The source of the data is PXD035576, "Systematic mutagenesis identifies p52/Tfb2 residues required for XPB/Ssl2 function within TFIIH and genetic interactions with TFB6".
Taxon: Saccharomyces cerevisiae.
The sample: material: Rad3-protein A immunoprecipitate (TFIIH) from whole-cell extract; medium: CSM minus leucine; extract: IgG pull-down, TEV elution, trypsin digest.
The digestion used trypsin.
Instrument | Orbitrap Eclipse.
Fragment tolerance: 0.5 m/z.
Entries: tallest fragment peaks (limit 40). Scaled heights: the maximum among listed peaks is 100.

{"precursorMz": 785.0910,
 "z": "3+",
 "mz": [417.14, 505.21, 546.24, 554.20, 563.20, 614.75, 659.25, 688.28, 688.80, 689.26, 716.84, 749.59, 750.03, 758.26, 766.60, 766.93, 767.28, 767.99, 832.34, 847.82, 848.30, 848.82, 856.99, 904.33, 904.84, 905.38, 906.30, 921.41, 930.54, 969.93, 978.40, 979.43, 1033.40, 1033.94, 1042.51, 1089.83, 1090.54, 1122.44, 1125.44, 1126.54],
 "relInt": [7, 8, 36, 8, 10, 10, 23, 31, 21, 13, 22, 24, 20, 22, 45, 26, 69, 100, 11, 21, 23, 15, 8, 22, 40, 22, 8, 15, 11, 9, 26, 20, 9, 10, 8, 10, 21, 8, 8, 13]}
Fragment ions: 417.14 y3+, 546.24 y4+, 659.25 y5+, 758.26 y6+, 921.41 y7+, 978.40 y8+, 1125.44 y9+, 563.20 y9++, 1042.51 b9+, 614.75 b10++, 688.28 b11++, 716.84 b12++, 848.30 b14++, 904.84 b15++, 1033.94 b17++, 1090.54 b18++, 554.20 y9-H2O++, 979.43 y8+ isotope
Match: KEPGYQLLLWFGYVLEELR - very strong
Modified residues: none
Chemical formula: C114H169N25O29
Share of listed intensity explained: 41%
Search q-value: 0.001
From protein: Endopolyphosphatase (PPN1, Q04119)
Location: 299-317
Species: Saccharomyces cerevisiae
Precursor neutral mass: 2352.251 Da
Residues whose order the peaks leave open: K1-L9